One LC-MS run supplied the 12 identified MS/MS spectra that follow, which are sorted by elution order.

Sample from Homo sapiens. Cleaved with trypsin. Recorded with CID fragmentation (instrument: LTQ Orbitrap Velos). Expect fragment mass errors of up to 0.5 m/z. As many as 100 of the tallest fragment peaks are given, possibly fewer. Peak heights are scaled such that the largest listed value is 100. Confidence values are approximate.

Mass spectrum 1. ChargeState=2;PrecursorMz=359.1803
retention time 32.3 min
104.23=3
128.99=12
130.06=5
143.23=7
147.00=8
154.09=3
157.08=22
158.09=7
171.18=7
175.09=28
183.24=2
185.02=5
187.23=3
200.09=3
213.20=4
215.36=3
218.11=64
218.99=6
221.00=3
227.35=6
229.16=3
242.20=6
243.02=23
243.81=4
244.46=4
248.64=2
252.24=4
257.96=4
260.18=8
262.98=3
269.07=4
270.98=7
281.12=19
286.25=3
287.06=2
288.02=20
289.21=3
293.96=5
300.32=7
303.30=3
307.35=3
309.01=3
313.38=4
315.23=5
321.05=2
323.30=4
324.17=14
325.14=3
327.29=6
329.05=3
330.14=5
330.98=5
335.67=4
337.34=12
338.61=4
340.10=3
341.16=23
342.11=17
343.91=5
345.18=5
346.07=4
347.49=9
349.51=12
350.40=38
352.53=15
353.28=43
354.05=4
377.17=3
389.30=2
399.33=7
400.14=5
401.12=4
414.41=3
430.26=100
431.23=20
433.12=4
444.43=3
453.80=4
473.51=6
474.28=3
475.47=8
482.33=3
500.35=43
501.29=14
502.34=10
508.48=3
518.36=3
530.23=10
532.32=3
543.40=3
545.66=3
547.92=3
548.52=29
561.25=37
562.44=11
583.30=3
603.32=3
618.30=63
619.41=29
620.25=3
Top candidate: VGMPDAK [95%]
Formula: C30H52N8O10S
Monoisotopic mass: 716.3527 Da
Protein: Chromodomain-helicase-DNA-binding protein 7 (CHD7, Q9P2D1)
Fragment annotation: y2 = 218.11, y4 = 430.26, y5 = 561.25, y5++ = 281.12, y6 = 618.30, b2 = 157.08, b3 = 288.02, b5 = 500.35, a3 = 260.18, p-H2O++ = 350.40, y4 13C = 431.23, b5 13C = 501.29, y5 13C = 562.44, y6 13C = 619.41

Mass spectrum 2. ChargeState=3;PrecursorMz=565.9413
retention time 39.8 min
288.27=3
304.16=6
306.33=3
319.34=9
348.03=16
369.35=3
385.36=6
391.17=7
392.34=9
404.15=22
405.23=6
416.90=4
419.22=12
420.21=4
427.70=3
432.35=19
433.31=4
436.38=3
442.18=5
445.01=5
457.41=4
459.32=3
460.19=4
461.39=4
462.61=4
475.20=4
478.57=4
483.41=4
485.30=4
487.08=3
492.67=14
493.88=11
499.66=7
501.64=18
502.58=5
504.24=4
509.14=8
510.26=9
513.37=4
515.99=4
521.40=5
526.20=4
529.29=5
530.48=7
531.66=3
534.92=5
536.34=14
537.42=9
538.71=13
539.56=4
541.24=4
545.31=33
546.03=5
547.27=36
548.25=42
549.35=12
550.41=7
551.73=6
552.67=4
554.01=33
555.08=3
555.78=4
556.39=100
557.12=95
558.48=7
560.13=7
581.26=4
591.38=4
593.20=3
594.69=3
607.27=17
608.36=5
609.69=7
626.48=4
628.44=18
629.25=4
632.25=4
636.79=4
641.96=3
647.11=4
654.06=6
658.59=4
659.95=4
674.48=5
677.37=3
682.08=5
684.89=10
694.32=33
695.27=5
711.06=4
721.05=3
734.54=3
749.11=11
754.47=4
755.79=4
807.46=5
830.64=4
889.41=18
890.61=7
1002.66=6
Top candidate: RINMTDTGISPM(ox)STR [99%]
Formula: C67H118N22O25S2
Monoisotopic mass: 1694.8080 Da
Protein: Sarcoma antigen 1 (SAGE1, Q9NXZ1)
Fragment annotation: y4 = 510.26, y5 = 607.27, y6 = 694.32, y7 = 807.46, y7++ = 404.15, b8 = 889.41, b9++ = 501.64, b10++ = 545.31, b9-H2O++ = 492.67, b10-H2O++ = 536.34, y5 13C = 608.36, y6 13C = 695.27, b8 13C = 890.61

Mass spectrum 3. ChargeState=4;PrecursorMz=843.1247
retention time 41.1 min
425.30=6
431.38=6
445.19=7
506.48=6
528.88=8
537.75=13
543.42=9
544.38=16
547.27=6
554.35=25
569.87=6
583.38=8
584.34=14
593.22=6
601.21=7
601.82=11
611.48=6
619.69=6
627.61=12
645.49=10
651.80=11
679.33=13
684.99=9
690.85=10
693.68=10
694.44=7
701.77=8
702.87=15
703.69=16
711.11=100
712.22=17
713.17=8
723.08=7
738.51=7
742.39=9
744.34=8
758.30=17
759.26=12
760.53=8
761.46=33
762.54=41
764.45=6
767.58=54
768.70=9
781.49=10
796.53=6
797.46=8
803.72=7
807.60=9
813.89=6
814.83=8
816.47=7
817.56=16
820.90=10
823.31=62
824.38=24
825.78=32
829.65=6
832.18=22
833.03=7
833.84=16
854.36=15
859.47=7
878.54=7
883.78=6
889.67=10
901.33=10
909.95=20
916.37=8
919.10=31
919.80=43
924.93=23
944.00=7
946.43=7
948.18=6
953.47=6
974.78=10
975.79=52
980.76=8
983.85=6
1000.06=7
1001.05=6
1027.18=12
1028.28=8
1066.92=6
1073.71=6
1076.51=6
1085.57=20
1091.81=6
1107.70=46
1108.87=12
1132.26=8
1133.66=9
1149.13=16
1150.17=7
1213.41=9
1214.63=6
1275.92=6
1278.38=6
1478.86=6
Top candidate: GERPTM(ox)QEQEDSEEGETPTDPSAAHDGIVIK [99%]
Formula: C137H217N39O58S
Monoisotopic mass: 3368.4950 Da
Protein: Zinc finger protein 777 (ZNF777, Q9ULD5)
Fragment annotation: y7 = 781.49, y11 = 1107.70, y11++ = 554.35, y14++ = 711.11, y15++ = 761.46, y16++ = 825.78, y17++ = 854.36, y18++ = 919.10, y20++ = 1027.18, y22++ = 1149.13, y23++ = 1213.41, b7 = 816.47, b10++ = 601.82, b12++ = 702.87, b13++ = 767.58, b14++ = 832.18, b16++ = 924.93, b17++ = 975.79, b20++ = 1132.26, y7-NH3 = 764.45, y11 13C = 1108.87

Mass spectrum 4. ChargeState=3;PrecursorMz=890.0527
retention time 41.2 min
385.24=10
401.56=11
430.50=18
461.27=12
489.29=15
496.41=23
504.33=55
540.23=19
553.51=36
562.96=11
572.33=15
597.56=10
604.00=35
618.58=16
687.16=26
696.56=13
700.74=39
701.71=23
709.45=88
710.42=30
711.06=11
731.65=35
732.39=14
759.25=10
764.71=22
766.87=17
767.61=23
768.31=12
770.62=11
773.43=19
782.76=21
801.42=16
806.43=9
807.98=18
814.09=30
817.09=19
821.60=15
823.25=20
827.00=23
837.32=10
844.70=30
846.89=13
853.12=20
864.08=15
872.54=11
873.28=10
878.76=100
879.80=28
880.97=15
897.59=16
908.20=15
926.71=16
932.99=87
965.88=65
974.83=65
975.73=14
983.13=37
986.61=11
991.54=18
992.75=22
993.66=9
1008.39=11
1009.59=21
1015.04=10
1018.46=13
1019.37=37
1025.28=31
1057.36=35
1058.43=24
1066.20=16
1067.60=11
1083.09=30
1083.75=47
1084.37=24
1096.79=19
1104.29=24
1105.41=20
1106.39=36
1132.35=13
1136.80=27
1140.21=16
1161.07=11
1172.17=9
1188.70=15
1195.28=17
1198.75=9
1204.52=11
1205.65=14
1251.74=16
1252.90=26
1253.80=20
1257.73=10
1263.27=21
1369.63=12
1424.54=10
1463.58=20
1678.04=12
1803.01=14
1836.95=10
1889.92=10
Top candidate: SSSSLGNATSDEDPNTNIM(ox)NINENK [99%]
Formula: C104H170N32O48S
Monoisotopic mass: 2667.1566 Da
Protein: Cell division cycle-associated protein 2 (CDCA2, Q69YH5)
Fragment annotation: y4 = 504.33, y6 = 731.65, y7 = 878.76, y8 = 991.54, y9++ = 553.51, y10++ = 604.00, y12++ = 709.45, y17++ = 983.13, y20++ = 1104.29, y22++ = 1204.52, b12 = 1136.80, b13 = 1251.74, b16++ = 782.76, b17 = 1678.04, b21++ = 1083.09, b22++ = 1140.21, y12-H2O++ = 700.74, b24-H2O++ = 1252.90, y7 13C = 879.80

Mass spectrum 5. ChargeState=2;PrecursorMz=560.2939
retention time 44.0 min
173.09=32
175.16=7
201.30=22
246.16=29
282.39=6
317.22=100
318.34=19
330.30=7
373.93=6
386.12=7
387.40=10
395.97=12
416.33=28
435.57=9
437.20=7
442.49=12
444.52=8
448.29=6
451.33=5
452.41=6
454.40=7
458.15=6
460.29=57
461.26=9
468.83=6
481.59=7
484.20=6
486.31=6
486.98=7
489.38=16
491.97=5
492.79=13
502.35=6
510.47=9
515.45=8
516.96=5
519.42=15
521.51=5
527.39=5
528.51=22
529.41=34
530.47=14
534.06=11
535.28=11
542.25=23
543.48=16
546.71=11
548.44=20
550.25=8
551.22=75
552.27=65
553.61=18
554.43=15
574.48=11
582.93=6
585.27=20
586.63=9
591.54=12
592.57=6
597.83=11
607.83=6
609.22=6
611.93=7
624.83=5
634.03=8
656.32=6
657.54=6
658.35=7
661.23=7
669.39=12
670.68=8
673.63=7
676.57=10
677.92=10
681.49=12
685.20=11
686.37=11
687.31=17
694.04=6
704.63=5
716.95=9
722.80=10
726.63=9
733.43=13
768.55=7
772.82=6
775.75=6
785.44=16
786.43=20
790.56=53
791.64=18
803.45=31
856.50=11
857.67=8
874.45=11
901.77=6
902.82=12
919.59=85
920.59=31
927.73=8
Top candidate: SIENM(ox)LVAAR [99%]
Formula: C46H82N14O16S
Monoisotopic mass: 1118.5754 Da
Protein: Zinc finger BED domain-containing protein 6 (ZBED6, P86452)
Fragment annotation: y1 = 175.16, y2 = 246.16, y3 = 317.22, y4 = 416.33, y5 = 529.41, y6 = 676.57, y7 = 790.56, y7++ = 395.97, y8 = 919.59, y8++ = 460.29, b2 = 201.30, b3 = 330.30, b7 = 803.45, b8 = 874.45, b6-H2O = 686.37, b7-H2O = 785.44, b7-NH3 = 786.43, b8-H2O = 856.50, a2 = 173.09, p-H2O++ = 551.22, y5 13C = 530.47, y7 13C = 791.64, y8 13C = 920.59

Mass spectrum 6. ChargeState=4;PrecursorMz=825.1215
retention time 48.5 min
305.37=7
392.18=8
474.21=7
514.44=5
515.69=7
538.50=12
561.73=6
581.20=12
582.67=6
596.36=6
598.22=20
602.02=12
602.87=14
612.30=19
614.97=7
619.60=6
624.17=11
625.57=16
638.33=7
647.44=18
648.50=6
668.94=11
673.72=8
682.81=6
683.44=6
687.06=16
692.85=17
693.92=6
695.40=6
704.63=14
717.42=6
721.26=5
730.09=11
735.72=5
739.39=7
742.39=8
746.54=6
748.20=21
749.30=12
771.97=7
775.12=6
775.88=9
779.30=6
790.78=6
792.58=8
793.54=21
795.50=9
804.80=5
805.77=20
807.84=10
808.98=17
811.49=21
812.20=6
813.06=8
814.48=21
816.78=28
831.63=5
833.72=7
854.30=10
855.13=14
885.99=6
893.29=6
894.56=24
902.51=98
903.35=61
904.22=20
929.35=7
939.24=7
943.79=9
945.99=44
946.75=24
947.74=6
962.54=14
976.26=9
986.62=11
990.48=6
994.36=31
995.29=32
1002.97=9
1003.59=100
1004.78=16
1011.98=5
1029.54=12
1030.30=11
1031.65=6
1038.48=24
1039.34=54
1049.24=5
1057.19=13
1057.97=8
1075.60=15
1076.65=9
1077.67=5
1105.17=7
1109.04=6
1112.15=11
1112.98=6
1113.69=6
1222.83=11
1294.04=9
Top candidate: TPFKDEIDEFANSPSEDKEESM(ox)EIHATGK [98%]
Formula: C140H213N35O55S
Monoisotopic mass: 3296.4667 Da
Protein: Chromodomain-helicase-DNA-binding protein 7 (CHD7, Q9P2D1)
Fragment annotation: y3 = 305.37, y8 = 902.51, y15++ = 854.30, y17++ = 945.99, y18++ = 1002.97, y19++ = 1038.48, y19+++ = 692.85, y20++ = 1112.15, b9 = 1075.60, b9++ = 538.50, b11++ = 647.44, b12++ = 704.63, b13++ = 748.20, b7-NH3 = 814.48, y8 13C = 903.35, b9 13C = 1076.65

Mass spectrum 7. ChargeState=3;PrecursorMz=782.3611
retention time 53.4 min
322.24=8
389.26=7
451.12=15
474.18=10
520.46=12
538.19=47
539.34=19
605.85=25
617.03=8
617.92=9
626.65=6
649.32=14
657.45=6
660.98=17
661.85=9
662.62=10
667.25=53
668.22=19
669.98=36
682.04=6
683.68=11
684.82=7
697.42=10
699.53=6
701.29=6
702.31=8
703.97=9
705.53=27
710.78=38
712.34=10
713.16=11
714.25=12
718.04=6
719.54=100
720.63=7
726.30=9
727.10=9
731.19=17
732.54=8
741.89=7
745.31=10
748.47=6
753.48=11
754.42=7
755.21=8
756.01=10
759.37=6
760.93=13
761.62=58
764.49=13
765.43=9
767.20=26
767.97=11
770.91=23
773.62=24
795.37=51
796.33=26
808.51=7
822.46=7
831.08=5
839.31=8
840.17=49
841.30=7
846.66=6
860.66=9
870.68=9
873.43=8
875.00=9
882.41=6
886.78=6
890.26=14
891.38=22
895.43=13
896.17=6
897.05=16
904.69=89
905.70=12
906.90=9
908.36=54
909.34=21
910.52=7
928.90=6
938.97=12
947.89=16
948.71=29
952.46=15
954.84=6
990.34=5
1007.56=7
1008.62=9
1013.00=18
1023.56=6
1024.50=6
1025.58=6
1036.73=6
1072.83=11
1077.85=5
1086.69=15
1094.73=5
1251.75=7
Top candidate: SM(ox)PHQEILAADEVLQESEM(ox)R [99%]
Formula: C96H157N27O37S2
Monoisotopic mass: 2344.0675 Da
Protein: Zinc finger protein 148 (ZNF148, Q9UQR1)
Fragment annotation: y2 = 322.24, y3 = 451.12, y4 = 538.19, y5 = 667.25, y6 = 795.37, y7 = 908.36, y12++ = 697.42, y15++ = 875.00, b6 = 726.30, b7 = 839.31, b8 = 952.46, b9 = 1023.56, b12++ = 669.98, b13++ = 719.54, b15++ = 840.17, b16++ = 904.69, b17++ = 947.89, y5-H2O = 649.32, y7-NH3 = 891.38, b12-H2O++ = 660.98, y16++ or b17-H2O++ = 938.97, y4 13C = 539.34, y5 13C = 668.22, y6 13C = 796.33, y7 13C = 909.34

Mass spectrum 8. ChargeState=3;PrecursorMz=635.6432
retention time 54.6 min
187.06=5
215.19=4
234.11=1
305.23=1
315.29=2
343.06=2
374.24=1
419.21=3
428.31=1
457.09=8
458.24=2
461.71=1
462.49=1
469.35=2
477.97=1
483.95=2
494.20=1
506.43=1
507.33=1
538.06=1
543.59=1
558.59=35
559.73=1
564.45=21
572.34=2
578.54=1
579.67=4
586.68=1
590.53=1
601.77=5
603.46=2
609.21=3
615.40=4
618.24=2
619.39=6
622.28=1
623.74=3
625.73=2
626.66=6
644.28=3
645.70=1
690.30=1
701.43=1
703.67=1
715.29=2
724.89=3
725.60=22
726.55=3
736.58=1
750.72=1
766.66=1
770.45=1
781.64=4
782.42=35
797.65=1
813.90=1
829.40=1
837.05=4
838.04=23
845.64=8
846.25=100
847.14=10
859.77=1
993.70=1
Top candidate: TIQLYEM(ox)YFKDPQGR [99%]
Formula: C86H129N21O26S
Monoisotopic mass: 1903.9138 Da
Protein: Chromodomain-helicase-DNA-binding protein 7 (CHD7, Q9P2D1)
Fragment annotation: y4 = 457.09, y11++ = 725.60, y13++ = 846.25, y13+++ = 564.45, b2 = 215.19, b5 = 619.39, b11++ = 724.89, a2 = 187.06, a3 = 315.29, y4 13C = 458.24

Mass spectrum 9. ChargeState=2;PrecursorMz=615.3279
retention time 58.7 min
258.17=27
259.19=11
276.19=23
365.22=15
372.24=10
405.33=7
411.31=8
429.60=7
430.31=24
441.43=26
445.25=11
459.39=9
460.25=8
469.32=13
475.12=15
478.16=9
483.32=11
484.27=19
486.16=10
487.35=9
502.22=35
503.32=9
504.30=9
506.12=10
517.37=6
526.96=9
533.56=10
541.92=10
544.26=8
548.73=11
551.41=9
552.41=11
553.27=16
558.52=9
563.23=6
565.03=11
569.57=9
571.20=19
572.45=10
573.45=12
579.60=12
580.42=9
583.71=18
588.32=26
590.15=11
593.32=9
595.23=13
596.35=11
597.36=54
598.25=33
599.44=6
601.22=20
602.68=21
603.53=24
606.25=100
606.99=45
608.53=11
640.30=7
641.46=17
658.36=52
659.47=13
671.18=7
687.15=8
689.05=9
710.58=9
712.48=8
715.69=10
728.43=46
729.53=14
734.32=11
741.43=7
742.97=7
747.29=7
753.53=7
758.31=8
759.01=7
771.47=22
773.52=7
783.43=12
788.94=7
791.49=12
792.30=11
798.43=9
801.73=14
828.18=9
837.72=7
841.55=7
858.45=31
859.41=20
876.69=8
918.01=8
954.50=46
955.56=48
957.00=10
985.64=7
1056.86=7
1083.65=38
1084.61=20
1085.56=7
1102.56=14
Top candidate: (pyro)-QFLSLRPEEK [99%]
Formula: C56H88N14O17
Monoisotopic mass: 1228.6452 Da
Protein: ATP-dependent DNA helicase Q4 (RECQL4, O94761)
Fragment annotation: y2 = 276.19, y3 = 405.33, y4 = 502.22, y5 = 658.36, y6 = 771.47, y7 = 858.45, b3 = 372.24, b6 = 728.43, b8 = 954.50, b9 = 1083.65, y2-H2O = 258.17, y4-H2O = 484.27, y5-H2O = 640.30, y6-H2O = 753.53, y7-NH3 = 841.55, a5 = 544.26, p-H2O++ = 606.25, y4 13C = 503.32, y5 13C = 659.47, b6 13C = 729.53, y7 13C = 859.41, b9 13C = 1084.61

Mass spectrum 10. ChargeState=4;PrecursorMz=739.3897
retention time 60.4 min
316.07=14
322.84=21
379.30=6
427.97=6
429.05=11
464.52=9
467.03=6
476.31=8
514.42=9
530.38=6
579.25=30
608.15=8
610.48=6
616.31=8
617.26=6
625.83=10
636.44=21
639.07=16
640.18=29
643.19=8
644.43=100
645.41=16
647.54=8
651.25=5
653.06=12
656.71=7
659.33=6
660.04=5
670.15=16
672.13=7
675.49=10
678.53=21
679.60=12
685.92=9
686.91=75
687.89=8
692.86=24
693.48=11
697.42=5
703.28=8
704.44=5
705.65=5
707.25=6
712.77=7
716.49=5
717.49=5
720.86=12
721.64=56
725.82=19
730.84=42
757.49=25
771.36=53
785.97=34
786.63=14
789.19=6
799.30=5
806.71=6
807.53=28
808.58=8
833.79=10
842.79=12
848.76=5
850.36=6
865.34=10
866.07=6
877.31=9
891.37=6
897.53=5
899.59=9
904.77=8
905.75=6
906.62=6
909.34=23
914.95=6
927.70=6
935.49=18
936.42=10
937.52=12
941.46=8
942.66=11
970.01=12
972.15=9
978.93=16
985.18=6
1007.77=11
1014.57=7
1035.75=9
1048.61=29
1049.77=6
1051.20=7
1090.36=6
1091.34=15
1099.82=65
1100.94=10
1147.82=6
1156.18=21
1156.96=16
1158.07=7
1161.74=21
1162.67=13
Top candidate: TQEDKEPISENIEVSKELQIPALSTR [99%]
Formula: C126H212N34O47
Monoisotopic mass: 2953.5244 Da
Protein: Shugoshin 2 (SGO2, Q562F6)
Fragment annotation: y4 = 476.31, y6 = 644.43, y6++ = 322.84, y13++ = 721.64, y14++ = 785.97, y15++ = 842.79, y16++ = 899.59, y18++ = 1007.77, b8 = 941.46, b10++ = 579.25, b11++ = 636.44, b12++ = 692.86, b17++ = 978.93, b18++ = 1035.75, b19++ = 1099.82, b20++ = 1156.18, b20+++ = 771.36, y7 or b13++ = 757.49, y6 13C = 645.41

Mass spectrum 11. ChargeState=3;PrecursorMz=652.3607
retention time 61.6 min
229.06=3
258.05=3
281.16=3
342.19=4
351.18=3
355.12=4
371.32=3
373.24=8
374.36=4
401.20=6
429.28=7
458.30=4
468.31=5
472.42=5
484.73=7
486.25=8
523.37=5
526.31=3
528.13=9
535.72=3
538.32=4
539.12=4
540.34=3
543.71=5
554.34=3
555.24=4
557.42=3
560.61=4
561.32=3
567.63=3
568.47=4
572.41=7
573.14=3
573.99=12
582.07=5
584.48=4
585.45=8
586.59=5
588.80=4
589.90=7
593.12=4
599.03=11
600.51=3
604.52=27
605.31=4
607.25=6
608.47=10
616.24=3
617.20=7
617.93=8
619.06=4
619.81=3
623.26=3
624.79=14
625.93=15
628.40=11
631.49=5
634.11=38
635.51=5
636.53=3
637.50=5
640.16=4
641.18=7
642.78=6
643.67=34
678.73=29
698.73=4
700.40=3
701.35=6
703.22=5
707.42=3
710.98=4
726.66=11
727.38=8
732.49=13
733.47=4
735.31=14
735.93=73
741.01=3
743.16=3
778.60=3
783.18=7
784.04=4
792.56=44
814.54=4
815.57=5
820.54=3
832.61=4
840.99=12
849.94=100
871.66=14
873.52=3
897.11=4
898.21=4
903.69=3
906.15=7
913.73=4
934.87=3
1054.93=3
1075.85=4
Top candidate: SGLDLNTSLSPSLLQPGKK [99%]
Formula: C85H147N23O29
Monoisotopic mass: 1954.0735 Da
Protein: DNA endonuclease RBBP8 (RBBP8, Q99708)
Fragment annotation: y4 = 429.28, y5 = 557.42, y10++ = 528.13, y13++ = 678.73, y14++ = 735.31, y16++ = 849.94, y17+++ = 604.52, b4 = 373.24, b5 = 486.25, b7 = 701.35, b13++ = 643.67, y14-H2O++ = 726.66

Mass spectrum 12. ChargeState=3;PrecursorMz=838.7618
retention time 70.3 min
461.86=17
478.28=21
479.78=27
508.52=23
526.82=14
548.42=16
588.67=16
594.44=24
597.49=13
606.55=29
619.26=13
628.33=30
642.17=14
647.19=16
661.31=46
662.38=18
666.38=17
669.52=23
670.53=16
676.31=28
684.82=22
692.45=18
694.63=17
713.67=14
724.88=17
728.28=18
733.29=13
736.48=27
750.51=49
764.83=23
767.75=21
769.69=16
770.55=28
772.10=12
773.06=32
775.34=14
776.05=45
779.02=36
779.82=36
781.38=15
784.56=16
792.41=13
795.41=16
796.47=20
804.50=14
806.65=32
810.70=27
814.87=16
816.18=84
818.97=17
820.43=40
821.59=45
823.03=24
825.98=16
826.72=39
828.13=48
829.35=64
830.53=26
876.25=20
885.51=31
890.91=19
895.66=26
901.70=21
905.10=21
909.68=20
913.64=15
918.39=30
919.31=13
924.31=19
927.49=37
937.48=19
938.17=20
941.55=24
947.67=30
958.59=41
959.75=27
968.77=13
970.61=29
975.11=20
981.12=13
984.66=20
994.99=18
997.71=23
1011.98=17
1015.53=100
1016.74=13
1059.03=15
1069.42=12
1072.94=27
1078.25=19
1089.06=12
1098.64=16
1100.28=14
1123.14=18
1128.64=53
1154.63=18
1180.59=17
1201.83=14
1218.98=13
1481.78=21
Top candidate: M(ox)LPTPIGTNSGTSLLGPSLLDGNSR [90%]
Formula: C106H180N30O38S
Monoisotopic mass: 2513.2796 Da
Protein: Protein cramped-like (CRAMP1, Q96RY5)
Fragment annotation: y5 = 548.42, y6 = 661.31, y9 = 958.59, y10 = 1015.53, y11 = 1128.64, b6 = 669.52, b9 = 941.55, b15++ = 750.51, b16++ = 779.02, b19++ = 927.49, y6 13C = 662.38, y9 13C = 959.75